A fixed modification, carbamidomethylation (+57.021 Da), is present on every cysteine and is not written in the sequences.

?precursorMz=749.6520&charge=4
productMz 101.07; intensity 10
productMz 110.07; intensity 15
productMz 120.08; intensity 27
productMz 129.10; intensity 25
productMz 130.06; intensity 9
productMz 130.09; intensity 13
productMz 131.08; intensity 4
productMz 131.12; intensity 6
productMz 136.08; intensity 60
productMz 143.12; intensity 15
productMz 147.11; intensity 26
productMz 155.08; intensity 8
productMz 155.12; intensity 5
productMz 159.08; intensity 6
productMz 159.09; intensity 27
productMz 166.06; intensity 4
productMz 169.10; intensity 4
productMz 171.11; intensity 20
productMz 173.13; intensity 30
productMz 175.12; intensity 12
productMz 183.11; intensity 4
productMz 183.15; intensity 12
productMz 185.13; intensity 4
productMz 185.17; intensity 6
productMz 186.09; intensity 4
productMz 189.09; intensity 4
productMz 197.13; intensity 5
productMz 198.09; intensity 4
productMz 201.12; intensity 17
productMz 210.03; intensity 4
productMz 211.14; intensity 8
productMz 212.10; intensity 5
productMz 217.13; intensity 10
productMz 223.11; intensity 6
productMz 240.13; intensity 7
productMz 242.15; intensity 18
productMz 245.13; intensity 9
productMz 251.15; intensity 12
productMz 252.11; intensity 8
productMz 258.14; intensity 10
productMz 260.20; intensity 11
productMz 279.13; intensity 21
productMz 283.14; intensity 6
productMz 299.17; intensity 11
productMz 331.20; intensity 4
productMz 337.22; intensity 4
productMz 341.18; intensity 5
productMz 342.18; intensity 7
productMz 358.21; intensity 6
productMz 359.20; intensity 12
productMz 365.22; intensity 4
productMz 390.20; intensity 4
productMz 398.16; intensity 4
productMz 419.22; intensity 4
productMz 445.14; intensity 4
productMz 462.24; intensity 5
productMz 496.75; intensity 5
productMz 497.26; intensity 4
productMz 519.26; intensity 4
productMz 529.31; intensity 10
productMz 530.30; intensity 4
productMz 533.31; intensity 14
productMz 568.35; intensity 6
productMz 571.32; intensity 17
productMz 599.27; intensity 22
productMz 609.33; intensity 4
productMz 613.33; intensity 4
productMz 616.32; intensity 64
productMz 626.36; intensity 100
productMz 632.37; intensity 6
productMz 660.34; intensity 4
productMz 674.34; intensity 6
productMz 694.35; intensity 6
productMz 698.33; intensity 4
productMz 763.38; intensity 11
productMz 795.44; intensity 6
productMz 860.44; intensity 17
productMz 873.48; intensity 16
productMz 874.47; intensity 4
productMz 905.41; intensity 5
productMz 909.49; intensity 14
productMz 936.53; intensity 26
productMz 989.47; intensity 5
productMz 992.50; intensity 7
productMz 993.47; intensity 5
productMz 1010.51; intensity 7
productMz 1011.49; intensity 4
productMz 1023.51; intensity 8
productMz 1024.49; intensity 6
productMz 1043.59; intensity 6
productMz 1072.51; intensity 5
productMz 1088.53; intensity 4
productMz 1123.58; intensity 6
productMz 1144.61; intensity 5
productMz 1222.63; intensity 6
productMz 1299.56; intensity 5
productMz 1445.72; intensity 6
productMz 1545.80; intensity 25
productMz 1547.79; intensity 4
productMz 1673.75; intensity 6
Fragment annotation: y6+ 626.36; b16+ 1545.80; internal-PISEGD 599.27; immonium H 110.07; y1+ 175.12; y3+ 359.20; internal-SGL 258.14; y5+ 529.31; internal-GHG 252.11; y3-NH3+ 342.18; internal-SGL-H2O 240.13; b12+ 1123.58; y12-H2O+ 1222.63; b14++ 674.34; b4-H2O+ 341.18; b2+ 189.09; internal-PGLP 365.22; y6-NH3+ 609.33
Peptide: TSGLVVESGHGVSHVVPISEGDLLPGLPSR
Conf.: 90%
Alternatives: nothing close
Modifications: none; Molecular formula: C131H215N37O43; Theoretical neutral mass: 2994.5774 Da; Intensity explained: 24%; Backbone bonds with an ion: 8 of 29; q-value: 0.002; From protein: Actin-like protein 7B (Actl7b, Q9QY83); Taxon: Mus musculus

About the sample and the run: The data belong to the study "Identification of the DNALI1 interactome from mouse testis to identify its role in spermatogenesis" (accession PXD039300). The biological source of the sample is Mus musculus. Sample conditions: material: testis; genotype: wild type; treatment: anti-DNALI1 immunoprecipitation; extract: anti-DNALI1 immunoprecipitate; method: Orbitrap Fusion HCD DDA. The protease here was trypsin. Charge deconvolution was applied to those fragments whose charge was readable.